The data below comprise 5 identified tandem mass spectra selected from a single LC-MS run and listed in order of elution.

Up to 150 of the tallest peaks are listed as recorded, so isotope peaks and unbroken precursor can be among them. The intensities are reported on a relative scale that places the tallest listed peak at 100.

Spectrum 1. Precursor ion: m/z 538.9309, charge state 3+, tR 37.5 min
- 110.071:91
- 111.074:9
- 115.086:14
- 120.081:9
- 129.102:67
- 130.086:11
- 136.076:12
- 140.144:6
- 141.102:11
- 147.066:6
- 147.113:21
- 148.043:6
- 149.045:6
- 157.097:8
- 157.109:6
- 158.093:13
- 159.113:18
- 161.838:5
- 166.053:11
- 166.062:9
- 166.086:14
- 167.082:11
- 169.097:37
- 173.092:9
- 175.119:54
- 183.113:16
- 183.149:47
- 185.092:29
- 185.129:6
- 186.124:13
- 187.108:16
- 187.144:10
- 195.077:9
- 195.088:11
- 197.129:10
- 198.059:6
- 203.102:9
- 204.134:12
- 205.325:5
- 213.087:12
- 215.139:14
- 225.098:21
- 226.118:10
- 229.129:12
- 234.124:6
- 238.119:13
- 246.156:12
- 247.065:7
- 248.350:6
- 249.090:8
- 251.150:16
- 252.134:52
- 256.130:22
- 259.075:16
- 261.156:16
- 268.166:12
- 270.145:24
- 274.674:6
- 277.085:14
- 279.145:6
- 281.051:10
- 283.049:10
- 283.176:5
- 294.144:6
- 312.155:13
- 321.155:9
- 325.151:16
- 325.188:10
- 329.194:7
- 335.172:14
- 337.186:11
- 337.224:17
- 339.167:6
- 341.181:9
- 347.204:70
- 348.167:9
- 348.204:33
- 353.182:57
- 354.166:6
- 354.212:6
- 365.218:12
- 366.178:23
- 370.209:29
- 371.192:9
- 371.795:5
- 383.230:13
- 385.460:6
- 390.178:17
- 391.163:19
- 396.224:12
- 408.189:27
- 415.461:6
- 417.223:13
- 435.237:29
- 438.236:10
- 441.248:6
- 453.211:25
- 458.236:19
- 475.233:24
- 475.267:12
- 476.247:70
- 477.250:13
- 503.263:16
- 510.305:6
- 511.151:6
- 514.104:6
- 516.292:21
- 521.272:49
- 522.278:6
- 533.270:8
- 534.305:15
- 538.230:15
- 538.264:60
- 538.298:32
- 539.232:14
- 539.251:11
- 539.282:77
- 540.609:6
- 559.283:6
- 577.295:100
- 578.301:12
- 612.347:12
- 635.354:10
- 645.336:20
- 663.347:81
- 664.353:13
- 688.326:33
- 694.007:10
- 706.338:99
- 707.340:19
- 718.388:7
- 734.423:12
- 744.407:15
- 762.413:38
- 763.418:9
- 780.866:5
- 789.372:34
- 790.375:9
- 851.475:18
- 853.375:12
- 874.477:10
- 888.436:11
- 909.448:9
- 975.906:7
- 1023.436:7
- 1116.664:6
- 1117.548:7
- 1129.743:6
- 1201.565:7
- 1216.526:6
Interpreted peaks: y1 175.119; y2 246.156; y3 347.204; y4 476.247; y5 577.295; y6 706.338; y7 853.375; b4 435.237; b5 534.305; b6 663.347; b7 762.413; b8 909.448; y1-H2O 157.109; y1-NH3 158.093; y2-NH3 229.129; y3-H2O 329.194; y4-H2O 458.236; y5-H2O 559.283; y6-H2O 688.326; y7-CH4SO 789.372; b4-H2O 417.223; b5-H2O 516.292; b6-H2O 645.336; b7-H2O 744.407; a2 183.149; a6 635.354; a7 734.423; internal SV-CO 159.113; internal SV-H2O 169.097; internal TA 173.092; internal SV 187.108; internal HS 225.098; internal M(ox)E-CO 249.090; internal LH 251.150; internal M(ox)E-H2O 259.075; internal M(ox)E 277.085; internal HSVE 453.211; immonium H 110.071; immonium H isotope 111.074; y3 isotope 348.204; y4 isotope 477.250; y5 isotope 578.301; b6 isotope 664.353; y6 isotope 707.340; b7 isotope 763.418; y7-CH4SO isotope 790.375
Plausible peptides:
* PLHSVEVM(ox)ETETAR - 99%
Mods: oxidation on M8
Monoisotopic mass: 1613.7719 Da
Precursor error: -0.7 ppm
Taxon: Homo sapiens

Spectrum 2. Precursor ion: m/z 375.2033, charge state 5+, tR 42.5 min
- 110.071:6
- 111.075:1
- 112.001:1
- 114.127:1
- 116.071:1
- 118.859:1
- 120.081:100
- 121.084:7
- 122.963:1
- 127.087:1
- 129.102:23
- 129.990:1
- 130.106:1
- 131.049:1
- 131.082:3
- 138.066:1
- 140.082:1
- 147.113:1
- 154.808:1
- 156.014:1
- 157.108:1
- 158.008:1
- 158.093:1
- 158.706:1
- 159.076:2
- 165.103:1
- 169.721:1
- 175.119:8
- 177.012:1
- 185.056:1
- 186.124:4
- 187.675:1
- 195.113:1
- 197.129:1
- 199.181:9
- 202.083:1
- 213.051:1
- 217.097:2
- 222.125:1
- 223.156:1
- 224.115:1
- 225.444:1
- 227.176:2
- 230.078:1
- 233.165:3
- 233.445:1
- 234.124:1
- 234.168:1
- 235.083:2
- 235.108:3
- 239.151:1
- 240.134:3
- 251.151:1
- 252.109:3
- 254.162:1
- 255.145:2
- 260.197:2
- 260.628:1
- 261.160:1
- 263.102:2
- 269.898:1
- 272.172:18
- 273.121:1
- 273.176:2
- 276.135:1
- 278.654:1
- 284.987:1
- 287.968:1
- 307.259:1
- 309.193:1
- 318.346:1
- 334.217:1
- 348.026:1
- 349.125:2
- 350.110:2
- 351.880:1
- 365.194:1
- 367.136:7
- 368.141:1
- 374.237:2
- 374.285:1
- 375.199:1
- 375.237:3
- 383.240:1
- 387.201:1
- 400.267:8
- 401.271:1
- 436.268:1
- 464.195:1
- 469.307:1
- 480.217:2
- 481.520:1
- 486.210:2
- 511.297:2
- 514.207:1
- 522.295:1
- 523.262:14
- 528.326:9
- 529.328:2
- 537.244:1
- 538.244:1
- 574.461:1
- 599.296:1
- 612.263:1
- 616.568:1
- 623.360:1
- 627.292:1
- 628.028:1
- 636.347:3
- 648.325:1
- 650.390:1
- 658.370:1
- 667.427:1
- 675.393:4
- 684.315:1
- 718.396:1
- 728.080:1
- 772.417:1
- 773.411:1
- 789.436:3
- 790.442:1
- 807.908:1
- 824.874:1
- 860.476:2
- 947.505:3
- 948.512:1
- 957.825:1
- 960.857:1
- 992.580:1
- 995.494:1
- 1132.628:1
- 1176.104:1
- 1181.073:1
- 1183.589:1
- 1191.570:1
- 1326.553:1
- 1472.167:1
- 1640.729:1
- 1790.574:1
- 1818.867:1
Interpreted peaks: y1 175.119; y2 272.172; y3 400.267; y4 528.326; y5 675.393; y6 789.436; y7 860.476; y8 947.505; y10 1132.628; y11(2+) 623.360; b2 261.160; b5 627.292; y1-H2O 157.108; y1-NH3 158.093; y2-H2O 254.162; y2-NH3 255.145; y3-NH3 383.240; y4-NH3 511.297; y5-NH3 658.370; y6-NH3 772.417; b9-NH3 995.494; a2 233.165; a5 599.296; internal SA-CO 131.082; internal SA 159.076; internal GK 186.124; internal DN-CO 202.083; internal HL-CO 223.156; internal NH-CO 224.115; internal DN 230.078; internal FD-CO 235.108; internal HL 251.151; internal NH 252.109; internal FD 263.102; internal SAN 273.121; internal FQ 276.135; internal NHL 365.194; internal DNH 367.136; internal HLGK 436.268; internal DNHL 480.217; internal FDNH 514.207; immonium H 110.071; immonium F 120.081; immonium H isotope 111.075; immonium F isotope 121.084; a2 isotope 234.168; y2 isotope 273.176; internal DNH isotope 368.141; y3 isotope 401.271; y4 isotope 529.328; y6 isotope 790.442; y8 isotope 948.512
Plausible peptides:
* LFDNHLGKSANFQKPR - 99%
Mods: none
Monoisotopic mass: 1870.9802 Da
Precursor error: -0.1 ppm
Taxon: Homo sapiens

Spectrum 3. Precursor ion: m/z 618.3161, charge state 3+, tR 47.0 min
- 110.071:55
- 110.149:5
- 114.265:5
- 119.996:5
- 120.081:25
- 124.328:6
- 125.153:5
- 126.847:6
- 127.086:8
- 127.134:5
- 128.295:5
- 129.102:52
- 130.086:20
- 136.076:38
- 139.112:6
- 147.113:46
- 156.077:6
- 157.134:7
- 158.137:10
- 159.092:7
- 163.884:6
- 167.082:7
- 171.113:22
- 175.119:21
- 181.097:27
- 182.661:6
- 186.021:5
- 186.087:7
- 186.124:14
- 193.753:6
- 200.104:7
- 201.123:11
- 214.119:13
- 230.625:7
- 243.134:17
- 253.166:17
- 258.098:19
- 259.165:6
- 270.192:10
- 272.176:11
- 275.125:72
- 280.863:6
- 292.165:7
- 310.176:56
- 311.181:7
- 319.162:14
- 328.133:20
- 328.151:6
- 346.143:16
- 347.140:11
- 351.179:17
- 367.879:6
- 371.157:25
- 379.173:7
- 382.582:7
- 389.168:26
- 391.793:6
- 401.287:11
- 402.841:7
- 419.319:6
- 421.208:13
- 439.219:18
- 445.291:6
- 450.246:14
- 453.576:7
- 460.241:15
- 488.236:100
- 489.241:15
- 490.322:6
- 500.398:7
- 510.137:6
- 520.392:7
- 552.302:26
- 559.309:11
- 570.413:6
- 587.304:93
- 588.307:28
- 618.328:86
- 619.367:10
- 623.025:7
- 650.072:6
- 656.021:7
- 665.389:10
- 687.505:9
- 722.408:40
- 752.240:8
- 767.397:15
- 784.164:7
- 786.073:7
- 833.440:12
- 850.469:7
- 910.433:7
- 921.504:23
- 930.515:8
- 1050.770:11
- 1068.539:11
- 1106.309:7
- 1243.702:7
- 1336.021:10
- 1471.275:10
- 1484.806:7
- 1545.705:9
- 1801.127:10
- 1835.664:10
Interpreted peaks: y1 147.113; y2 310.176; y3 439.219; y4 552.302; y5 665.389; y6 722.408; y7 850.469; y8 921.504; y9 1068.539; b2 275.125; b3 389.168; b4 488.236; b5 587.304; y1-H2O 129.102; y1-NH3 130.086; y2-H2O 292.165; y3-H2O 421.208; y7-NH3 833.440; b3-H2O 371.157; b7-H2O 767.397; a4 460.241; a5 559.309; internal GI 171.113; internal QG 186.087; internal NV-CO 186.124; internal AQ 200.104; internal NV 214.119; internal IE 243.134; internal PTM(ox)-H2O 328.133; internal PTM(ox) 346.143; internal M(ox)AQ 347.140; internal HNV 351.179; internal HNVV 450.246; immonium H 110.071; immonium Y 136.076; y2 isotope 311.181; b4 isotope 489.241; b5 isotope 588.307
Plausible peptides:
* HHNVVPTM(ox)AQGIIEYK - 99%
Mods: oxidation on M8
Monoisotopic mass: 1851.9302 Da
Precursor error: -2.0 ppm
Taxon: Homo sapiens

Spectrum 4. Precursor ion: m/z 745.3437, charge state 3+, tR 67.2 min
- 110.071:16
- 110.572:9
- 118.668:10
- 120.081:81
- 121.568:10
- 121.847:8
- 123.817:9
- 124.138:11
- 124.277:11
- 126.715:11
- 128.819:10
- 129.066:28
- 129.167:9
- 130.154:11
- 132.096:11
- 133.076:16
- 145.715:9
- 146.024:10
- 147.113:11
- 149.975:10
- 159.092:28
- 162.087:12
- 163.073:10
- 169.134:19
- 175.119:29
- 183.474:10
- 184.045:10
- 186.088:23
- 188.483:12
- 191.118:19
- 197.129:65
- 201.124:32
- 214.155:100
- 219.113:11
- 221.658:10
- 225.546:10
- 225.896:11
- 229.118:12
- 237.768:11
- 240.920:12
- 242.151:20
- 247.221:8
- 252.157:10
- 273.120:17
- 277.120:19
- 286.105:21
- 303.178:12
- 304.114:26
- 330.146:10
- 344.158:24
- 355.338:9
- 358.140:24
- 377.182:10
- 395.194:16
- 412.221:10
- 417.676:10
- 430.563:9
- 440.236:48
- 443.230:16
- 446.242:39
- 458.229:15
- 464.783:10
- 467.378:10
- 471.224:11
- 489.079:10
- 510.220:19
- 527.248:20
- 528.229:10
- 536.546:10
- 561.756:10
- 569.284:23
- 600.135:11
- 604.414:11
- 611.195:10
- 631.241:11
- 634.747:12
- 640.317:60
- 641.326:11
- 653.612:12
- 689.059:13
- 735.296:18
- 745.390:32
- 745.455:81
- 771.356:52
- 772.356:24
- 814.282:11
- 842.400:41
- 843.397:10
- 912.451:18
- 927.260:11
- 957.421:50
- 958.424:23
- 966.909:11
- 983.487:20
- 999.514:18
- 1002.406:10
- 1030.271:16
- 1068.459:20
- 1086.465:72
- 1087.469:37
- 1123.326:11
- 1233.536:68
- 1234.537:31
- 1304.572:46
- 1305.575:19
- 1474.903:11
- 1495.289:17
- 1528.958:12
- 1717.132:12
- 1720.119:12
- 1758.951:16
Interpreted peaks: y1 175.119; y2 303.178; y3 440.236; y4 569.284; y5 640.317; y6 771.356; y7 842.400; y8 957.421; y9 1086.465; y10 1233.536; y11 1304.572; b2 242.151; y6-H2O(2+) 377.182; y9-H2O 1068.459; b4-H2O 412.221; b5-H2O 527.248; b5-NH3 528.229; b9-H2O 912.451; b10-H2O 983.487; a2 214.155; internal GQ 186.088; internal AF-CO 191.118; internal LS 201.124; internal AF 219.113; internal DL 229.118; internal SGQ 273.120; internal FE 277.120; internal STD-H2O 286.105; internal STD 304.114; internal SGQA 344.158; immonium H 110.071; immonium F 120.081; y5 isotope 641.326; y6 isotope 772.356; y7 isotope 843.397; y8 isotope 958.424; y9 isotope 1087.469; y10 isotope 1234.537; y11 isotope 1305.575
Plausible peptides:
* QLSTDLSGQAFEDAMAEHQR - 99%
Mods: none
Monoisotopic mass: 2233.0070 Da
Precursor error: +1.0 ppm
Taxon: Homo sapiens

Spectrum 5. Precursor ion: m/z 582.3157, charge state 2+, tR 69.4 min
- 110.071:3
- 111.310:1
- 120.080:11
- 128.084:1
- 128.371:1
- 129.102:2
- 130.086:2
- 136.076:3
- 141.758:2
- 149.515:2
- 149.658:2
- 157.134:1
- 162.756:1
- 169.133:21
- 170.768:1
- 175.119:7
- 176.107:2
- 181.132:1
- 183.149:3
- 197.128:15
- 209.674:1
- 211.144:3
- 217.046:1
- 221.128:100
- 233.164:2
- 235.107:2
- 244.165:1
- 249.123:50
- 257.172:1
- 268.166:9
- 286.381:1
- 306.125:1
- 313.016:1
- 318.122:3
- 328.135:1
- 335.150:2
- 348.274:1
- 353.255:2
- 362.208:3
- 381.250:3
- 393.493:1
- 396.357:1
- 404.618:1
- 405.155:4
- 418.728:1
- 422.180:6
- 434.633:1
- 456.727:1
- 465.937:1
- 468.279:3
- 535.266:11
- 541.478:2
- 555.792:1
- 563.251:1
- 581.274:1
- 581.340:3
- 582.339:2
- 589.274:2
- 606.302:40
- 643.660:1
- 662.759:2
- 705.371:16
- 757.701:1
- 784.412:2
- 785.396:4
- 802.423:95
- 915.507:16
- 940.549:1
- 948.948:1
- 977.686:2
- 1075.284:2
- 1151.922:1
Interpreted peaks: y1 175.119; y2 335.150; y3 422.180; y4 535.266; y5 606.302; y6 705.371; y7 802.423; y8 915.507; b2 249.123; b3 362.208; y2-NH3 318.122; y3-NH3 405.155; y5-NH3 589.274; y7-H2O 784.412; y7-NH3 785.396; a2 221.128; internal PV-CO 169.133; internal LP-CO 183.149; internal PV 197.128; internal LP 211.144; internal PVA 268.166; internal LPVA 381.250; internal PVALS 468.279; immonium F 120.080
Plausible peptides:
* TFLPVALSC(cam)R - 99%
Mods: carbamidomethylation on C9
Monoisotopic mass: 1162.6169 Da
Precursor error: -0.0 ppm
Taxon: Homo sapiens

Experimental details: The sample was sourced from Homo sapiens. Experimental condition: clinical group: histologically normal; time: adult; material: heart; extract: basic reversed-phase peptide fractionation; method: basic reversed-phase fractionation, LTQ Orbitrap Elite; fraction: 03. Proteins were cut into peptides with trypsin. The data were collected using HCD fragmentation.